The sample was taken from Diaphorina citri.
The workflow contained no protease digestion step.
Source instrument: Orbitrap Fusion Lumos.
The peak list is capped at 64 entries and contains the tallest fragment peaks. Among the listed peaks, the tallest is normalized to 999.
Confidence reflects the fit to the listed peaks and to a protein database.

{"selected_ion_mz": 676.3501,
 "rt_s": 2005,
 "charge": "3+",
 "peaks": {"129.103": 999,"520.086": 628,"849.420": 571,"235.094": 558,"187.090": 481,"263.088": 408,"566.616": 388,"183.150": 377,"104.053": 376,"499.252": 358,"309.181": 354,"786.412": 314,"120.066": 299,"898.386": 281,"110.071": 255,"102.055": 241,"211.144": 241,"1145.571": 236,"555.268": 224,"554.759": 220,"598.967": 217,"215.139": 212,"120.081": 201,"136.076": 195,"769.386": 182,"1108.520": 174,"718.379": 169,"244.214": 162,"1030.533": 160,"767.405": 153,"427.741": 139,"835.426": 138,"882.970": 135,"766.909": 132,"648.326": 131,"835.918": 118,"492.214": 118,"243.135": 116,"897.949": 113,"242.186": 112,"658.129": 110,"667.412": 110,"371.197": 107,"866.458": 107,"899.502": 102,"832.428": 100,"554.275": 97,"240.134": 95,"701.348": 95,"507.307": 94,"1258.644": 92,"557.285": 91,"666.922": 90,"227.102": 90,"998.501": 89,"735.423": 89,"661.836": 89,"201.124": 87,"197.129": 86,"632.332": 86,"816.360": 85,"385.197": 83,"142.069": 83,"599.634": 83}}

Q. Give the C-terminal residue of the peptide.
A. Threonine, written T.

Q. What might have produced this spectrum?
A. MMLKQHLDMIGRNEPIT (prob. 0.90)

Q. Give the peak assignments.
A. 120.066 = y1+, 786.412 = y7+, 899.502 = y8+, 1030.533 = y9+, 1145.571 = y10+, 1258.644 = y11+, 882.970 = y15++, 263.088 = b2+, 632.332 = b5+, 769.386 = b6+, 385.197 = b6++, 499.252 = b8++, 849.420 = b14++, 897.949 = b15++, 102.055 = y1-H2O+, 215.139 = y2-H2O+, 235.094 = a2+, 507.307 = internal LKQH, 104.053 = imm M, 110.071 = imm H

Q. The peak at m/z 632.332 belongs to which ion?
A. The ion at m/z 632.332 is b5+, corresponding to the first 5 residues (MMLKQ), charge 1+.

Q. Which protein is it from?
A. Uncharacterized protein LOC103524647 isoform X1 (LOC103524647, A0A1S3DUM4), residues 1 to 17.

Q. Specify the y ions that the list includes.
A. y1, y7, y8, y9, y10, y11 and y15.

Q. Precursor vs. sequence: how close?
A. The error is +6.0 ppm relative to the theoretical m/z of 676.3460.